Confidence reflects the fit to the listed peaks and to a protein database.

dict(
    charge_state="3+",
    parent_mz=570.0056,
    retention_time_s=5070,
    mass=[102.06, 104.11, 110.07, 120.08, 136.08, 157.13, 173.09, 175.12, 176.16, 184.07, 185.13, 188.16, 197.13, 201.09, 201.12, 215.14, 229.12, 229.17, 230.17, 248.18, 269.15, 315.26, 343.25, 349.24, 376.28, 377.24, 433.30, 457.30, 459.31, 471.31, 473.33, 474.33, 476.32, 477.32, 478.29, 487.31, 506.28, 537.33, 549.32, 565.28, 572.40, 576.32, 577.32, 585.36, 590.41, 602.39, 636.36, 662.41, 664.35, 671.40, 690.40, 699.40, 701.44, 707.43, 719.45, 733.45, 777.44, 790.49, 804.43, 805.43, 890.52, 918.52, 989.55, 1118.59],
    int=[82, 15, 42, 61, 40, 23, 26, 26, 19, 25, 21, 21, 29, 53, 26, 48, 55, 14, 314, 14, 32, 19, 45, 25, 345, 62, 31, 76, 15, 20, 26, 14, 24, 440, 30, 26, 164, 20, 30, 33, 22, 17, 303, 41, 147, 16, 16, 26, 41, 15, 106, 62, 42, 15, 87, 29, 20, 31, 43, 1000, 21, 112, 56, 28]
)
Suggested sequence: [TMT6plex]-FEALDLAELTK[TMT6plex]
Chance of being right: 99%
PTMs: a TMT 6/10/11-plex tag on the N-terminus and a TMT 6/10/11-plex tag on K11; Elemental formula: C73[13C]8H132N14[15N]2O23; Share of listed intensity explained: 81%; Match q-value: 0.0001; Order taken from the database: none
Peak labels:
| m/z | ion |
|---|---|
| 102.06 | E immonium |
| 120.08 | F immonium |
| 157.13 | internal AL-CO |
| 173.09 | internal EA-CO |
| 185.13 | internal AL |
| 197.13 | internal LT-H2O |
| 201.09 | internal EA |
| 201.12 | internal LD-CO |
| 215.14 | internal LT |
| 229.12 | internal LD |
| 230.17 | cleaved tag |
| 349.24 | a1 |
| 376.28 | y1 |
| 377.24 | b1 |
| 459.31 | y2-H2O |
| 477.32 | y2 |
| 478.29 | a2 |
| 506.28 | b2 |
| 549.32 | a3 |
| 572.40 | y3-H2O |
| 577.32 | b3 |
| 590.41 | y3 |
| 662.41 | a4 |
| 690.40 | b4 |
| 701.44 | y4-H2O |
| 719.45 | y4 |
| 777.44 | a5 |
| 790.49 | y5 |
| 805.43 | b5 |
| 890.52 | a6 |
| 918.52 | b6 |
| 989.55 | b7 |
| 1118.59 | b8 |

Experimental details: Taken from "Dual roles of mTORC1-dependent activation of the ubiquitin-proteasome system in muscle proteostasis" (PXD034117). Species of origin: Mus musculus. Conditions of this sample: material: skeletal muscle. enzyme=trypsin. The mass spectrometer used for acquisition was Q Exactive HF.